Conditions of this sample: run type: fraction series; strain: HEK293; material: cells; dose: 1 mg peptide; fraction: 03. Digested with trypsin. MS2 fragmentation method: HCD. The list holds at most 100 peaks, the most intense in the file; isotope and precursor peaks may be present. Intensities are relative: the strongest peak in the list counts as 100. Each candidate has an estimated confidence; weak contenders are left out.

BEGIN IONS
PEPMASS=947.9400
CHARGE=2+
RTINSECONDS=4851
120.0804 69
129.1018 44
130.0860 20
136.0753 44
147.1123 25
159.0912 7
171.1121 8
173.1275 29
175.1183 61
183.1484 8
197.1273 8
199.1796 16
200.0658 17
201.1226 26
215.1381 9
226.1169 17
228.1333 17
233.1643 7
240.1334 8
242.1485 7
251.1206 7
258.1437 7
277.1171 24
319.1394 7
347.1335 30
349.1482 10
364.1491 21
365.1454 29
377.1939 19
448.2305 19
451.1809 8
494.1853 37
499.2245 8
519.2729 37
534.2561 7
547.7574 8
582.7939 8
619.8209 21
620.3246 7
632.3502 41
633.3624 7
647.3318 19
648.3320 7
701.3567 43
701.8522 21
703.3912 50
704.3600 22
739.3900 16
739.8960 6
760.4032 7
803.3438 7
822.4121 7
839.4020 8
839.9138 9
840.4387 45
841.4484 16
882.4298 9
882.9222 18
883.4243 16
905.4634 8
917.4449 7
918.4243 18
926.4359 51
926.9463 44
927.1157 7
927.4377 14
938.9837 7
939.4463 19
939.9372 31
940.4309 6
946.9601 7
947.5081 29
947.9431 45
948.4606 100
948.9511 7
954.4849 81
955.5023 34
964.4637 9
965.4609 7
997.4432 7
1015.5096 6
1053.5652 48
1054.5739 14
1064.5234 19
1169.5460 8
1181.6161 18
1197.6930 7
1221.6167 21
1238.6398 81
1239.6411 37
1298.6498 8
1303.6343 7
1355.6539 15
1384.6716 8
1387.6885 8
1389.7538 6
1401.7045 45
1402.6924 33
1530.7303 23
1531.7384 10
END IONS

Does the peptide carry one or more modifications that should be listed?
Yes: carbamylation on the N-terminus.

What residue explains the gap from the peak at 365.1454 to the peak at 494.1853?
A difference of 129.0399 is observed; it matches glutamate (E), residue mass 129.0426.

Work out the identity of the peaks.
mz,ion
175.1183,y1
377.1939,y3
448.2305,y4
519.2729,y5
632.3502,y6
703.3912,y7
840.4387,y8
954.4849,y9
1053.5652,y10
1181.6161,y11
1238.6398,y12
619.8209,y12++
1401.7045,y13
701.3567,y13++
1530.7303,y14
839.4020,y15++
882.9222,y16++
365.1454,b3
494.1853,b4
582.7939,y11-NH3++
1221.6167,y12-NH3
1384.6716,y13-NH3
200.0658,b2-H2O
347.1335,b3-H2O
939.4463,precursor-NH3++
947.9431,precursor++
228.1333,int(QV)
277.1171,int(FE)
349.1482,int(YGQ)
364.1491,int(SFE)
120.0804,imm F
136.0753,imm Y
620.3246,y12++ 13C
701.8522,y13++ 13C
841.4484,y8 13C
883.4243,y16++ 13C
1054.5739,y10 13C
1239.6411,y12 13C
1531.7384,y14 13C

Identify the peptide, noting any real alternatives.
(carb)-SSFEYGQVNHALAAAMR [99%]